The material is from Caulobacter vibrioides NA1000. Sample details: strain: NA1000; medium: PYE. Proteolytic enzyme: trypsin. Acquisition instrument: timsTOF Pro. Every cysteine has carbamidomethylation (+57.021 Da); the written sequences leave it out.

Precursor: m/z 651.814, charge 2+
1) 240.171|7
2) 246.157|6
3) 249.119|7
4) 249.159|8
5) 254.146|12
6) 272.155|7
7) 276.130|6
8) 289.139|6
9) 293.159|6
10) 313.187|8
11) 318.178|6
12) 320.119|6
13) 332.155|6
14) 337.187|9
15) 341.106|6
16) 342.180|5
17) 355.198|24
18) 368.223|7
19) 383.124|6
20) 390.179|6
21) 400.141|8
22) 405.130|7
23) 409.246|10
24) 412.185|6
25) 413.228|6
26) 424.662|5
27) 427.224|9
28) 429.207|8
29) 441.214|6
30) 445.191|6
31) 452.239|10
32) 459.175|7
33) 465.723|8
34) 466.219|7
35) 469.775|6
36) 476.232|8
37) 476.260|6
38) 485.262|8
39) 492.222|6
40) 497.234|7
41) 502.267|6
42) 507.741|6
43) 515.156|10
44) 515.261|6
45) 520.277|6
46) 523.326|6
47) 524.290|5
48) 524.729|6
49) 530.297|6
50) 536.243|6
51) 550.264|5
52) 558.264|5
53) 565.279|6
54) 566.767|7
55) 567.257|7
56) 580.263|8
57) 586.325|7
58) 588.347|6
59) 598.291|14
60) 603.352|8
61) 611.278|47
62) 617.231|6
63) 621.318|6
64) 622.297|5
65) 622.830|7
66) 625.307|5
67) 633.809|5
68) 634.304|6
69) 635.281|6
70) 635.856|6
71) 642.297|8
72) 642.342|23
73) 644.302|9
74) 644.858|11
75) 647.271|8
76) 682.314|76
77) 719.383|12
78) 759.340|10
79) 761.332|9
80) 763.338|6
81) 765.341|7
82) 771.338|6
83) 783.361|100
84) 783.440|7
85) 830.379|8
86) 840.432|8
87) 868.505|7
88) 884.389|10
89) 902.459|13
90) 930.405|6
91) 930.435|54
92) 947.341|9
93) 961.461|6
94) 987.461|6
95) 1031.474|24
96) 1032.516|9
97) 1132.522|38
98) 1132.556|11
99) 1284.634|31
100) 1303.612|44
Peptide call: AVTTFTASDFSR [high, 99%]
Modified residues: none; Elemental formula: C57H87N15O20; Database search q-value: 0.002; Protein match: Aminotransferase domain protein (CCNA_02496, A0A0H3CAN4); Residues: 413-424; Measured neutral mass: 1301.613 Da
Ion assignments: 254.15 (b3-H2O), 355.20 (b4-H2O), 465.72 (y8 2+), 502.27 (b5-H2O), 520.28 (b5), 566.77 (y10 2+), 611.28 (y5), 621.32 (b6), 682.31 (y6), 765.34 (y7-H2O), 783.36 (y7), 930.44 (y8), 1031.47 (y9), 1132.52 (y10)